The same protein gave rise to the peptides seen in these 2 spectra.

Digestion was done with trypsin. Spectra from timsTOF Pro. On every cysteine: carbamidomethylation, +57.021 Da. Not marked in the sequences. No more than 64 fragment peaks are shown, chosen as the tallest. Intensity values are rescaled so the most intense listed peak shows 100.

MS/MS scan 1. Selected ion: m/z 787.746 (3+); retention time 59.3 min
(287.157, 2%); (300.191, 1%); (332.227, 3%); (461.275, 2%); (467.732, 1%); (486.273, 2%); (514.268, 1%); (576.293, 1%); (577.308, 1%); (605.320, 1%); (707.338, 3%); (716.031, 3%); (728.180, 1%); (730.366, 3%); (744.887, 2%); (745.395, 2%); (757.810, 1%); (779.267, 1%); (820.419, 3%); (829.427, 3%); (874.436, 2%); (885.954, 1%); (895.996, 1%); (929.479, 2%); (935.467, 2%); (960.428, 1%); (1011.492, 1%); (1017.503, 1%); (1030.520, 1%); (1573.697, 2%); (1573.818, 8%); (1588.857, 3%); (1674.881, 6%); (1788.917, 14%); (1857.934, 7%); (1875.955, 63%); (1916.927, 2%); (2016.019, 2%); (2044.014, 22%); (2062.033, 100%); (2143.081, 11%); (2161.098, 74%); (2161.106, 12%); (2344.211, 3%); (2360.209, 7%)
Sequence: TVVWSNSVRPTSLNLMDEGKK
Match probability: 99%
What each peak is:
(287.157, 2%) <unassigned>; (300.191, 1%) <b3>; (332.227, 3%) <y3>; (461.275, 2%) <y4>; (467.732, 1%) <y8++>; (486.273, 2%) <b4>; (514.268, 1%) <unassigned>; (576.293, 1%) <y5>; (577.308, 1%) <unassigned>; (605.320, 1%) <b11-H2O++>; (707.338, 3%) <y6>; (716.031, 3%) <unassigned>; (728.180, 1%) <unassigned>; (730.366, 3%) <unassigned>; (744.887, 2%) <y13++>; (745.395, 2%) <y13++ M+1>; (757.810, 1%) <unassigned>; (779.267, 1%) <unassigned>; (820.419, 3%) <y7>; (829.427, 3%) <y15-NH3++>; (874.436, 2%) <unassigned>; (885.954, 1%) <y16-H2O++>; (895.996, 1%) <unassigned>; (929.479, 2%) <y17-H2O++>; (935.467, 2%) <unassigned>; (960.428, 1%) <unassigned>; (1011.492, 1%) <unassigned>; (1017.503, 1%) <unassigned>; (1030.520, 1%) <y9-NH3>; (1573.697, 2%) <unassigned>; (1573.818, 8%) <unassigned>; (1588.857, 3%) <unassigned>; (1674.881, 6%) <y15>; (1788.917, 14%) <y16>; (1857.934, 7%) <y17-H2O>; (1875.955, 63%) <y17>; (1916.927, 2%) <unassigned>; (2016.019, 2%) <unassigned>; (2044.014, 22%) <y18-H2O>; (2062.033, 100%) <y18>; (2143.081, 11%) <y19-H2O>; (2161.098, 74%) <unassigned>; (2161.106, 12%) <y19>; (2344.211, 3%) <unassigned>; (2360.209, 7%) <unassigned>

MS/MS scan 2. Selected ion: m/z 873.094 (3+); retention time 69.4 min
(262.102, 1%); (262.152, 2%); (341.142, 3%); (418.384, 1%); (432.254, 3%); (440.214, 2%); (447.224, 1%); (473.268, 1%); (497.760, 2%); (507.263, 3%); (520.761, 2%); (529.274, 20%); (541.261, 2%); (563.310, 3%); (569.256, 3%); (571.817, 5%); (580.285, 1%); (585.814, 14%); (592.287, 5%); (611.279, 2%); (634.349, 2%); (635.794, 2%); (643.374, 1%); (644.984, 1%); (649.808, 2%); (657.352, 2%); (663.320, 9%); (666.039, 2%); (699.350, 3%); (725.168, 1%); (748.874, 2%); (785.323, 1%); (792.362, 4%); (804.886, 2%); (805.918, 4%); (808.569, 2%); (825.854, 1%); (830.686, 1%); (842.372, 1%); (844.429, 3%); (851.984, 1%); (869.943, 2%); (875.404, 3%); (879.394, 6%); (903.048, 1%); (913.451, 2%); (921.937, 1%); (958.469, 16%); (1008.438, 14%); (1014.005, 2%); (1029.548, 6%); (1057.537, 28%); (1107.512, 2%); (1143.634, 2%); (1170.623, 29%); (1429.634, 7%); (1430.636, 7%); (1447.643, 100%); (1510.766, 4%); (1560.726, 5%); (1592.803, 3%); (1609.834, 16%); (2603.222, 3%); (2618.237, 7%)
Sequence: AFRPGLSDNVIPENVESEACGLSR
Match probability: 99%
What each peak is:
(262.102, 1%) <unassigned>; (262.152, 2%) <y2>; (341.142, 3%) <PEN internal>; (418.384, 1%) <unassigned>; (432.254, 3%) <y4>; (440.214, 2%) <PENV internal>; (447.224, 1%) <unassigned>; (473.268, 1%) <unassigned>; (497.760, 2%) <unassigned>; (507.263, 3%) <unassigned>; (520.761, 2%) <b10-NH3++>; (529.274, 20%) <b10++>; (541.261, 2%) <unassigned>; (563.310, 3%) <unassigned>; (569.256, 3%) <PENVE internal>; (571.817, 5%) <unassigned>; (580.285, 1%) <unassigned>; (585.814, 14%) <b11++>; (592.287, 5%) <y5>; (611.279, 2%) <y11++>; (634.349, 2%) <b12++>; (635.794, 2%) <unassigned>; (643.374, 1%) <unassigned>; (644.984, 1%) <unassigned>; (649.808, 2%) <unassigned>; (657.352, 2%) <unassigned>; (663.320, 9%) <y6>; (666.039, 2%) <unassigned>; (699.350, 3%) <unassigned>; (725.168, 1%) <unassigned>; (748.874, 2%) <unassigned>; (785.323, 1%) <unassigned>; (792.362, 4%) <y7>; (804.886, 2%) <unassigned>; (805.918, 4%) <unassigned>; (808.569, 2%) <unassigned>; (825.854, 1%) <unassigned>; (830.686, 1%) <unassigned>; (842.372, 1%) <unassigned>; (844.429, 3%) <b8>; (851.984, 1%) <unassigned>; (869.943, 2%) <b16++>; (875.404, 3%) <unassigned>; (879.394, 6%) <y8>; (903.048, 1%) <unassigned>; (913.451, 2%) <b17++>; (921.937, 1%) <unassigned>; (958.469, 16%) <b9>; (1008.438, 14%) <y9>; (1014.005, 2%) <unassigned>; (1029.548, 6%) <a10>; (1057.537, 28%) <b10>; (1107.512, 2%) <y10>; (1143.634, 2%) <unassigned>; (1170.623, 29%) <b11>; (1429.634, 7%) <y13-H2O>; (1430.636, 7%) <y13-NH3>; (1447.643, 100%) <y13>; (1510.766, 4%) <b14>; (1560.726, 5%) <y14>; (1592.803, 3%) <b15-NH3>; (1609.834, 16%) <b15>; (2603.222, 3%) <unassigned>; (2618.237, 7%) <unassigned>

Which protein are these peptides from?
Low-density lipoprotein receptor-related protein 2-like isoform X2 (LOC113072713, A0A6P6MYQ4, Carassius auratus).

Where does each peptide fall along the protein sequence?
TVVWSNSVRPTSLNLMDEGKK (1022-1042), AFRPGLSDNVIPENVESEACGLSR (1217-1240).

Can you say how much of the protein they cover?
3% coverage, from 45 of 1352 residues.